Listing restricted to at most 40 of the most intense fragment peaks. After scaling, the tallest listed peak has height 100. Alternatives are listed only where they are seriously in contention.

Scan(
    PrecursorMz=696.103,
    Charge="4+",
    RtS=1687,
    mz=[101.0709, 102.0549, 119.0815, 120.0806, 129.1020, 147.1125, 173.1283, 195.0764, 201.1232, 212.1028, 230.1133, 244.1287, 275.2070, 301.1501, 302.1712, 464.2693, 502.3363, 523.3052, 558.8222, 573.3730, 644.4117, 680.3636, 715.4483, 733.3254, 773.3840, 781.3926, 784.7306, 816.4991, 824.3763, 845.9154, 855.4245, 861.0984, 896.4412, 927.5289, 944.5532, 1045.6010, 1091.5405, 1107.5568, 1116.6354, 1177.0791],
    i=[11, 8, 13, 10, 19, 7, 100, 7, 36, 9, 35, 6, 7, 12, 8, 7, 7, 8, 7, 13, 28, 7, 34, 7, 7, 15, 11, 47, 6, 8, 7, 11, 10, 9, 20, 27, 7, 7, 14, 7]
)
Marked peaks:
ion	m/z
y1	147.1125
y2	275.2070
y4	502.3363
y5	573.3730
y6	644.4117
y7	715.4483
y8	816.4991
y9	944.5532
y10	1045.6010
y10(2+)	523.3052
y11	1116.6354
y11(2+)	558.8222
y13(2+)	680.3636
y15(2+)	781.3926
y16(2+)	845.9154
y17(2+)	896.4412
y20(2+)	1091.5405
y22(3+)	784.7306
y24(3+)	861.0984
b2	201.1232
b3	302.1712
y1-H2O	129.1020
y9-NH3	927.5289
y9-NH3(2+)	464.2693
b15-H2O(2+)	824.3763
a2	173.1283
internal-TQ-H2O	212.1028
internal-TQ	230.1133
internal-DK	244.1287
internal-TQA	301.1501
imm. Q	101.0709
imm. E	102.0549
imm. F	120.0806
Possible peptides:
- SLTQAVDKFTESDNEATQTAAANLKK 99%
PTMs: none | Formula: C117H193N33O45 | From protein: Redoxin domain protein (Amuc_2173, B2UPV2) | Taxon: Akkermansia muciniphila

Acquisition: The specimen is from Akkermansia muciniphila ATCC BAA-835. Sample conditions: strain: MucT (ATCC BAA-835); material: cells; medium: basal medium; treatment: vehicle control; time: 21 h. The proteins were cleaved with trypsin. Recorded with HCD fragmentation (instrument: Orbitrap Exploris 480).